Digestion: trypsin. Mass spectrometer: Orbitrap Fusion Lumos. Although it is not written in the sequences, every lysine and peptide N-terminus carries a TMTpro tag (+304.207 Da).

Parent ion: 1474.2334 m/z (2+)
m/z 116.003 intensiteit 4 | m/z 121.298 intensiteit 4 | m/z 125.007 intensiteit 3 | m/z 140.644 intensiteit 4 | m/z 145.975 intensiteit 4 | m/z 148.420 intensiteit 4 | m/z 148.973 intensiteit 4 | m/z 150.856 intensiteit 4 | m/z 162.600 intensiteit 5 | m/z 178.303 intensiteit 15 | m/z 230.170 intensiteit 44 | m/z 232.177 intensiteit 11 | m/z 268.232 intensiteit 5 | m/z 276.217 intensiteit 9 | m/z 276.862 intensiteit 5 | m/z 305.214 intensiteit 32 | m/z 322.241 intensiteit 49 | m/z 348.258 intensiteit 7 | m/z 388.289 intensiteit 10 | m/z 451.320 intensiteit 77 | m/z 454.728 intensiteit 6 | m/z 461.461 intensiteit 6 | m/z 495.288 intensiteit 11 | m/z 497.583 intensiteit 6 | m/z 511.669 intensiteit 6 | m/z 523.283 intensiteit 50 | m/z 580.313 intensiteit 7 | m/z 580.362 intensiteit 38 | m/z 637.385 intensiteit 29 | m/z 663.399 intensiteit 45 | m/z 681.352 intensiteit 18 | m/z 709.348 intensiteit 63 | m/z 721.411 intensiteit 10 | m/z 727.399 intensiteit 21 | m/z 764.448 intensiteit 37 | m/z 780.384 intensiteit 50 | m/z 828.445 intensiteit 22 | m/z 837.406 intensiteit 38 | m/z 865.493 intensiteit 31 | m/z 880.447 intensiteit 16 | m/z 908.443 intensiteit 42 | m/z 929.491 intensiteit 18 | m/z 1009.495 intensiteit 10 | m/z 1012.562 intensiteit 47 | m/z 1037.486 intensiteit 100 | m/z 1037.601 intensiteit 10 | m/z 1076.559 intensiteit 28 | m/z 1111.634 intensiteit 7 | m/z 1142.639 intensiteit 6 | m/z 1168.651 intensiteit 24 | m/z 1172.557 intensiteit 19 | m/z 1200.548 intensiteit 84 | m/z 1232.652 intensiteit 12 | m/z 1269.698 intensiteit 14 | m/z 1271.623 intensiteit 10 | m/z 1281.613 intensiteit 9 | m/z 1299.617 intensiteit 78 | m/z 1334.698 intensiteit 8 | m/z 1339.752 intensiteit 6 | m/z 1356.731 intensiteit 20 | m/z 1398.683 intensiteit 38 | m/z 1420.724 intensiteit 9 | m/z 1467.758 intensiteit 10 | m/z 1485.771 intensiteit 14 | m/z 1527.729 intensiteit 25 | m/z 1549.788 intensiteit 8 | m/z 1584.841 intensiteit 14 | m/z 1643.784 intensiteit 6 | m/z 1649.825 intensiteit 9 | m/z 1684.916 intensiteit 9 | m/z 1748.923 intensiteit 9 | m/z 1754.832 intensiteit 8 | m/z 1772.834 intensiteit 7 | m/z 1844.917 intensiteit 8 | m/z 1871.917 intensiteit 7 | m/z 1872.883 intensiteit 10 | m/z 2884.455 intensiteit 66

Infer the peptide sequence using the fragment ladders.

The neutral mass of the precursor (m/z 1474.2334, 2+) is 2946.452 Da.

Stepping through the y ions from the C-terminus, beginning from water plus a proton (19.018):
y1 451.320: +432.302 = K(+304.21)
y2 580.362: +129.042 = E
y3 727.399: +147.037 = M(+15.99)
y4 828.445: +101.046 = T
y5 929.491: +101.046 = T
y6 1076.559: +147.068 = F
y ion 1232.652: +156.093 = possibly R, or G + V
y ion 1420.724: +188.072 = possibly G + M, or S + T
What is left from the last y ion to MH+: 1526.74 = a gap that this step does not resolve

b series (read from the N-terminus; start 1.007, a proton):
b ion 523.283: +522.276 = possibly A + M(+15.99), or M + S, after taking off the terminal +304.21
b ion 709.348: +186.065 = possibly W, or A + D, or E + G
b ion 780.384: +71.036 = A
b ion 837.406: +57.022 = G
b ion 908.443: +71.037 = A
b ion 1037.486: +129.043 = E
b ion 1200.548: +163.062 = Y
b ion 1299.617: +99.069 = V
b ion 1398.683: +99.066 = V
b ion 1527.729: +129.046 = E
b ion 1772.834: +245.105 = a gap that this step does not resolve

Across the two ladders, b 1772.834 to the complement of y 1232.652: 57.02 = G
Across the two ladders, b 1772.834 to the complement of y 1076.559: 99.07 = V

Combined: <522.276><186.065>AGAEYVVE<188.072>GVFTTM(ox)EK. These steps give only the mass of each gap.

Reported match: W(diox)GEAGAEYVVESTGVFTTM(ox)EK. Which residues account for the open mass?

522.276: (tmtpro)-W(diox), 522.276 by calculation
186.065: GE, 186.064 by calculation
188.072: ST, 188.080 by calculation
The whole peptide comes to 2946.445 Da, against 2946.452 measured.

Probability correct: 0.90
Ion assignments: 305.214 tag ion, 451.320 y1, 495.288 a1, 523.283 b1, 580.362 y2, 663.399 y3-CH4SO, 681.352 a3, 709.348 b3, 727.399 y3, 764.448 y4-CH4SO, 780.384 b4, 828.445 y4, 837.406 b5, 865.493 y5-CH4SO, 880.447 a6, 908.443 b6, 929.491 y5, 1009.495 a7, 1012.562 y6-CH4SO, 1037.486 b7, 1076.559 y6, 1111.634 y7-CH4SO, 1168.651 y8-CH4SO, 1172.557 a8, 1200.548 b8, 1232.652 y8, 1269.698 y9-CH4SO, 1271.623 a9, 1281.613 b9-H2O, 1299.617 b9, 1356.731 y10-CH4SO, 1398.683 b10, 1420.724 y10, 1485.771 y11-CH4SO, 1527.729 b11, 1584.841 y12-CH4SO, 1754.832 b14-H2O, 1772.834 b14